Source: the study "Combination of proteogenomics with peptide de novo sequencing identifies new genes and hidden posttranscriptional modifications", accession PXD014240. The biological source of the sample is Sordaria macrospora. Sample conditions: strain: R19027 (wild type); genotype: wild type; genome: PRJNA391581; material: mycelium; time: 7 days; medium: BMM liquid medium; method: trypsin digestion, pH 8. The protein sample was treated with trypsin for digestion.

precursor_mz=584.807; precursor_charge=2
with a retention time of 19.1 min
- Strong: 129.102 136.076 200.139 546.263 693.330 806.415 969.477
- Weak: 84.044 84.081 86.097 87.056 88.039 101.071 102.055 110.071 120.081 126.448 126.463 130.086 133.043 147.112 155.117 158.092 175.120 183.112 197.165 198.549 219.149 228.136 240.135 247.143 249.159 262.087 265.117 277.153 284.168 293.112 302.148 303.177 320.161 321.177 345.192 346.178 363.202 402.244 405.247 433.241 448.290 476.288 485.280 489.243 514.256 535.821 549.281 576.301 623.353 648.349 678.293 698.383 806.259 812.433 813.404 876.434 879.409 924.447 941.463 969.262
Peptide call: AKYLFGGEGAR - very strong
Chemical formula: C53H81N15O15
Calculated mass: 1167.6037 Da
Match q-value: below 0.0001
Protein's organism: Sordaria macrospora
Fragment ions: 175.120 y1, 303.177 y3, 489.243 y5, 546.263 y6, 693.330 y7, 806.415 y8, 969.477 y9, 200.139 b2, 363.202 b3, 476.288 b4, 623.353 b5, 158.092 y1-NH3, 183.112 b2-NH3, 345.192 b3-H2O, 346.178 b3-NH3, 448.290 a4, 576.301 precursor-NH3^2, 249.159 internal YL-CO, 277.153 internal YL, 405.247 internal KYL, 84.044 E-H2O immonium, 84.081 K-NH3 immonium, 86.097 L/I immonium, 102.055 E immonium, 120.081 F immonium, 136.076 Y immonium
Looks chimeric with: YENNVM(+15.99)NIR (2+, m/z 584.77): 293.112 b2, 402.244 y3, 549.281 y4, 648.349 y5, 876.434 y7